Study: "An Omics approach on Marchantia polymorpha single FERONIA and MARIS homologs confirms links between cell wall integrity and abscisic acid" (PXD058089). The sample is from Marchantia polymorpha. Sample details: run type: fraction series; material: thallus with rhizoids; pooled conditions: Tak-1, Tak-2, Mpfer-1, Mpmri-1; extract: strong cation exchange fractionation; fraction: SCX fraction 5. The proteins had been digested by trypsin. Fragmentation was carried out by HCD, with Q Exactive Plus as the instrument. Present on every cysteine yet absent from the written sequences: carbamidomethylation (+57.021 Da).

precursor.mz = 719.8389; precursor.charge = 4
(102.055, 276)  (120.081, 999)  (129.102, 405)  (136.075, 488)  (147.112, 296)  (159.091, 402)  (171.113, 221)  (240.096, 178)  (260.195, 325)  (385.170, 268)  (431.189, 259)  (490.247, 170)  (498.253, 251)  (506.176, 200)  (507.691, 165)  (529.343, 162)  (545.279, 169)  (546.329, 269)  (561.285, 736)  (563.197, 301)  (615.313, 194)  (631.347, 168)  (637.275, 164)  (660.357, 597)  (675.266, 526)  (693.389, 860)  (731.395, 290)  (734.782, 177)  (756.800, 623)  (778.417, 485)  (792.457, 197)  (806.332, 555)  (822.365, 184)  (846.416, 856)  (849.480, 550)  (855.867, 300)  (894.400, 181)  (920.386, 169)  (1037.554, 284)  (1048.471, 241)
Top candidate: TPADIPWGDSGVDYVVESTGVFTNIAK plus a calcium ion in place of two protons (+37.947 Da), site not determined
How sure: 40%
Neutral mass: 2875.326 Da
Ion assignments: 147.11: y1 | 546.33: y5 | 693.39: y6 | 792.46: y7 | 849.48: y8 | 1037.55: y10 | 1048.47: y20^2 | 385.17: b4 | 498.25: b5 | 129.10: y1-H2O | 171.11: a2 | 102.06: imm. E | 120.08: imm. F | 136.08: imm. Y | 159.09: imm. W